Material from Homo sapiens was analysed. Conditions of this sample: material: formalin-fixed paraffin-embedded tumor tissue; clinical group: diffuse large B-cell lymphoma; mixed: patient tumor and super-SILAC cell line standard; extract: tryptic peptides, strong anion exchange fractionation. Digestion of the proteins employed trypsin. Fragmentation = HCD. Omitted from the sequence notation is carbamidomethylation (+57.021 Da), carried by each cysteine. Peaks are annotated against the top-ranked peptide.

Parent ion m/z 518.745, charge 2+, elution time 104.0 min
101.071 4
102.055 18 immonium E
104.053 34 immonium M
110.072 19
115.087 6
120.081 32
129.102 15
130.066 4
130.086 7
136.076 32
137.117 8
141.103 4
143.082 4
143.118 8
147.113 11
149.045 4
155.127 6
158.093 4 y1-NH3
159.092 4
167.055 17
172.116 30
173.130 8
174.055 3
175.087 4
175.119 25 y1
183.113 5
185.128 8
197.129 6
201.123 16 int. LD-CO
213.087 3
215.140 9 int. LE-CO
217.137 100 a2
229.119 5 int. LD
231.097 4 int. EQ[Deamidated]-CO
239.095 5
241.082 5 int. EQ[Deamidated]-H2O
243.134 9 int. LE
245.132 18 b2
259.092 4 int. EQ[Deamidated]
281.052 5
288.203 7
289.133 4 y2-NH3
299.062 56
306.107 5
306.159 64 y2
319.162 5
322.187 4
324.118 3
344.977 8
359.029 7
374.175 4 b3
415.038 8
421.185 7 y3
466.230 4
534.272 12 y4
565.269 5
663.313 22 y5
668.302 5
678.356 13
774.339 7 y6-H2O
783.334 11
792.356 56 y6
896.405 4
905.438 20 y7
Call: MLEQ[Deamidated]LDMR (prob. 99%)
PTMs: deamidation on Q4 | Formula: C42H73N11O15S2 | Intensity explained: 53% | Bonds covered: 7 of 7